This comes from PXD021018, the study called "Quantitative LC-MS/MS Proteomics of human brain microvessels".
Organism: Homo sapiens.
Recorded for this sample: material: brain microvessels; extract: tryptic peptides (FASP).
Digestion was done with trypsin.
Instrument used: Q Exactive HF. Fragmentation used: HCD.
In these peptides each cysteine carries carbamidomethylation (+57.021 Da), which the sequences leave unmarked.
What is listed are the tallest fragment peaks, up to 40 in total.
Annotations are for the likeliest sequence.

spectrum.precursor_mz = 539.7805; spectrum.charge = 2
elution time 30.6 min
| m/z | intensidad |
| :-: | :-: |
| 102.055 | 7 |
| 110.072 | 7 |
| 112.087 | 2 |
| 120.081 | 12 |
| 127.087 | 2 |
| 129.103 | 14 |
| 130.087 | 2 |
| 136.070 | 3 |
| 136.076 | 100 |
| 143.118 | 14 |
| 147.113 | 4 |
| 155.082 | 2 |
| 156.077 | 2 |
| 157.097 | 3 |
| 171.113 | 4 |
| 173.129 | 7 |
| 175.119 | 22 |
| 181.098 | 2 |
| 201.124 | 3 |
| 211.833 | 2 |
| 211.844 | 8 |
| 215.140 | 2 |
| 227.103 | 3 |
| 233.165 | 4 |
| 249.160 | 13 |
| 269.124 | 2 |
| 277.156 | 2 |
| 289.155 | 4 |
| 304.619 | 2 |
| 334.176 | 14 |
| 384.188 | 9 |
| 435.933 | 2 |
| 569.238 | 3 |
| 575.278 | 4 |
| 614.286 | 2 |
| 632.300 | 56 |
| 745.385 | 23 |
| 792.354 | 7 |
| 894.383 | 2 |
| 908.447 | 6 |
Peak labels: 175.119 y1 +R, 575.278 y5, 632.300 y6 +G, 745.385 y7 +I, 908.447 y8 +Y, 171.113 b2 +GL, 334.176 b3 +Y, 384.188 y3-NH3, 614.286 y6-H2O, 143.118 a2, 227.103 internal PE, 249.160 internal LY-CO, 277.156 internal LY, 102.055 imm E, 112.087 imm R-NH3, 136.076 imm Y
Rank 1: GLYIGSSPER (prob. 0.99)
Modified residues: none; Molecular formula: C47H75N13O16; Error: +0.9 ppm; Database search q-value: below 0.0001; Specificity: one end was not made by the enzyme; Order not fixed by the main ion series: G1-L2, S6-E9